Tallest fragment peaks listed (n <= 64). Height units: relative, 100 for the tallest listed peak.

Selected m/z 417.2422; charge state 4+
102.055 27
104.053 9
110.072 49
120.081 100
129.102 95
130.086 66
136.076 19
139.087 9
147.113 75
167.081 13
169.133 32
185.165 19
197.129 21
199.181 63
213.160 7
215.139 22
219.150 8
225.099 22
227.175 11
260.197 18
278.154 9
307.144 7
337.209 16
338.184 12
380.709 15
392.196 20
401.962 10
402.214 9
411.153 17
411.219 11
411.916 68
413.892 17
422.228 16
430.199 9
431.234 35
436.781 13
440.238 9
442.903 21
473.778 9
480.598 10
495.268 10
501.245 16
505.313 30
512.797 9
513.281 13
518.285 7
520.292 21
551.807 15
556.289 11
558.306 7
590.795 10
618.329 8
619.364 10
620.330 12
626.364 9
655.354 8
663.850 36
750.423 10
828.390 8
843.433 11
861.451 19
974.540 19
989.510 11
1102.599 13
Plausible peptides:
1) LLISHLSGIRHYEK 0.99
Share of listed intensity explained: 43%; Cleavages seen: 7 of 13; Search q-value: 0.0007; Source protein: Serine beta-lactamase-like protein LACTB, mitochondrial (Lactb, Q9EP89); Stretches of unproven order: S7-E13
Assigned peaks:
147.113 → y1 +K
989.510 → y8
495.268 → y8^2
1102.599 → y9 +L
551.807 → y9^2
620.330 → y10^2 +H
413.892 → y10^3
663.850 → y11^2 +S
442.903 → y11^3
480.598 → y12^3 +I
518.285 → y13^3 +L
227.175 → b2 +LL
129.102 → y1-H2O
130.086 → y1-NH3
199.181 → a2
338.184 → int ISH
102.055 → immonium E
110.072 → immonium H
136.076 → immonium Y

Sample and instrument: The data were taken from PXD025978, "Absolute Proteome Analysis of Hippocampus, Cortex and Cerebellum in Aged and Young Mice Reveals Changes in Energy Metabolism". Origin (species): Mus musculus. Recorded for this sample: strain: C57BL/10J; extract: SDS lysate, MED FASP LysC and trypsin digest. Protease: trypsin. The fragmentation method was HCD, and the measurements were made on Q Exactive HF.